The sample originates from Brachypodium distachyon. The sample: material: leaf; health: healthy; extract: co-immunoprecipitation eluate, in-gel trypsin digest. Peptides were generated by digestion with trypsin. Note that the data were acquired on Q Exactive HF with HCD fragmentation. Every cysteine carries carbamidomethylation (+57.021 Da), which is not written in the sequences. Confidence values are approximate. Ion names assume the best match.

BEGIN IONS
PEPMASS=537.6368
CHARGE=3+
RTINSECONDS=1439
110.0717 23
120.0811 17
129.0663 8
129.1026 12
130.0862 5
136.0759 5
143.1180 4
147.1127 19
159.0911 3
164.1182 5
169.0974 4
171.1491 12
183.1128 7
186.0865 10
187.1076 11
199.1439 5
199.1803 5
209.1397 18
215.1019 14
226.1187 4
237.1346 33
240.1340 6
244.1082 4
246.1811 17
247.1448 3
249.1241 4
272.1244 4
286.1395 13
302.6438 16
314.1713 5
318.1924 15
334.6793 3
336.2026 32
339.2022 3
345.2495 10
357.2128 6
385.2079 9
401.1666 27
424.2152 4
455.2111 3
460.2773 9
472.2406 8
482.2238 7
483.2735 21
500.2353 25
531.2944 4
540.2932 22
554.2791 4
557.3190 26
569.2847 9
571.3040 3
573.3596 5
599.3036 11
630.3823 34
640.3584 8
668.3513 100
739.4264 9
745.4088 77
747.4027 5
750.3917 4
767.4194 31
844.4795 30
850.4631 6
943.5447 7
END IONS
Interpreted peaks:
ion	m/z
immonium H	110.0717
immonium F	120.0811
y1-18	129.1026
y1-17	130.0862
y1	147.1127
int VV-28	171.1491
int GQ	186.0865
int VD-28	187.1076
int VV	199.1439
a2	209.1397
int VD	215.1019
b2	237.1346
y2	246.1811
int VF	247.1448
int VDG	272.1244
int DGL	286.1395
int VVD	314.1713
b3-18	318.1924
b6^2	334.6793
b3	336.2026
y3	345.2495
int VDGL	385.2079
int DGLD	401.1666
y4	460.2773
b4	483.2735
b5	540.2932
y5	573.3596
y6	630.3823
a6	640.3584
b6	668.3513
a7	739.4264
y7	745.4088
b7-17	750.3917
b7	767.4194
y8	844.4795
y9	943.5447
Putative IDs: {"HVVFGQVVDGLDVVK": "99%"}
PTMs: none
Elemental formula: C74H119N19O21
Precursor error: +3.6 ppm
Share of listed intensity explained: 77%
Bond coverage: 13 of 14
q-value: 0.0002
Species: Brachypodium distachyon
Measured neutral mass: 1609.889 Da
Residues the ladder does not order: H1-V2